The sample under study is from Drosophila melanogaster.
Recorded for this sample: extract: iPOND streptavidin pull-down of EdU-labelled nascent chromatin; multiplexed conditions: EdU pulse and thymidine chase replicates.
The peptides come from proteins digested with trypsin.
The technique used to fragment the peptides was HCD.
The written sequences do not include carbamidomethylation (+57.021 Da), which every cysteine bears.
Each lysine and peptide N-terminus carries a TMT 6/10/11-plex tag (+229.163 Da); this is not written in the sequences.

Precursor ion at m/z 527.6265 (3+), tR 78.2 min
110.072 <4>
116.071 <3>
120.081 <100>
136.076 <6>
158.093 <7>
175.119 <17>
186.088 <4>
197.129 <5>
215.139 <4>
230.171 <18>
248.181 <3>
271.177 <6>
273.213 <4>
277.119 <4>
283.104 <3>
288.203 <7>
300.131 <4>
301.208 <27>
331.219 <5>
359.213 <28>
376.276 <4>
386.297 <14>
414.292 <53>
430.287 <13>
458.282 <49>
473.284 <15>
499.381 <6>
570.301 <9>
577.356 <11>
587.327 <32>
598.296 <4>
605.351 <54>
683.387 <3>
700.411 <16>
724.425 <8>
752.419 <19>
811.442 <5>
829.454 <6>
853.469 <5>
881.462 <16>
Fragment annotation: 175.119 is y1 +R, 288.203 is y2 +L, 473.284 is y4 +GQ, 587.327 is y5 +N, 700.411 is y6 +L, 829.454 is y7 +E, 359.213 is b1 +E, 458.282 is b2 +V, 605.351 is b3 +F, 752.419 is b4 +F, 881.462 is b5 +E, 158.093 is y1-17, 271.177 is y2-17, 570.301 is y5-17, 683.387 is y6-17, 811.442 is y7-18, 331.219 is a1, 430.287 is a2, 577.356 is a3, 724.425 is a4, 853.469 is a5, 186.088 is int(GQ), 277.119 is int(FE), 300.131 is int(NGQ), 120.081 is Imm-F, 230.171 is tag ion
Top hit: EVFFELNGQLR [99%]
Elemental formula: C70[13C]4H114N17[15N]O20 | Error: +1.0 ppm | Intensity explained: 77% | Cleavages seen: 9 of 10 | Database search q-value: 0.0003 | Precursor neutral mass: 1579.858 Da | Residues the ladder does not order: G8-Q9